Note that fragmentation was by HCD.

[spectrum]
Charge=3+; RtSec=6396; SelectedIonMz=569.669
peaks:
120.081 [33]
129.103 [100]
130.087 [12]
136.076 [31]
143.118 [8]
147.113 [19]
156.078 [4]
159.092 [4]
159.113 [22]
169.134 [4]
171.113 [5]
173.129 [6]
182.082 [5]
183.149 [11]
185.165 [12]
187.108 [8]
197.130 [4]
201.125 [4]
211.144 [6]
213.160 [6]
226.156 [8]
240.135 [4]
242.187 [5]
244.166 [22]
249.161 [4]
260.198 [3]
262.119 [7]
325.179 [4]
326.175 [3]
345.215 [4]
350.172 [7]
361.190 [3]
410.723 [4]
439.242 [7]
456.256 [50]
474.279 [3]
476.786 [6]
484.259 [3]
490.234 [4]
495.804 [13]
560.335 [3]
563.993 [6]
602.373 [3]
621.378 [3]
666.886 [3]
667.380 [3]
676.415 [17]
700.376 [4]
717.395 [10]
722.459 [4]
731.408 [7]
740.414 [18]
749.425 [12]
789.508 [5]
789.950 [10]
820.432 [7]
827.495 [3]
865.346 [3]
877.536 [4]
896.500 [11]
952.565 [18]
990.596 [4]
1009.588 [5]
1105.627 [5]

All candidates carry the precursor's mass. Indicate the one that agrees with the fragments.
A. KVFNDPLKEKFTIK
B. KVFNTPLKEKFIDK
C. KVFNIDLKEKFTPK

KVFNIDLKEKFTPK, listed as C. In terms of matched b and y ions, the counts are 5 for A, 4 for B and 12 for C.

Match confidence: 99%
Identified fragments:
| m/z | ion |
|---|---|
| 147.113 | y(1) |
| 244.166 | y(2) |
| 345.215 | y(3) |
| 749.425 | y(6) |
| 990.596 | y(8) |
| 495.804 | y(8)++ |
| 1105.627 | y(9) |
| 666.886 | y(11)++ |
| 740.414 | y(12)++ |
| 789.950 | y(13)++ |
| 602.373 | b(5) |
| 717.395 | b(6) |
| 129.103 | y(1)-H2O |
| 130.087 | y(1)-NH3 |
| 226.156 | y(2)-H2O |
| 474.279 | y(4)-H2O |
| 731.408 | y(6)-H2O |
| 211.144 | b(2)-NH3 |
| 700.376 | b(6)-NH3 |
| 563.993 | precursor-NH3+++ |
| 361.190 | int(VFN) |
| 490.234 | int(FNID) |
| 120.081 | F immonium |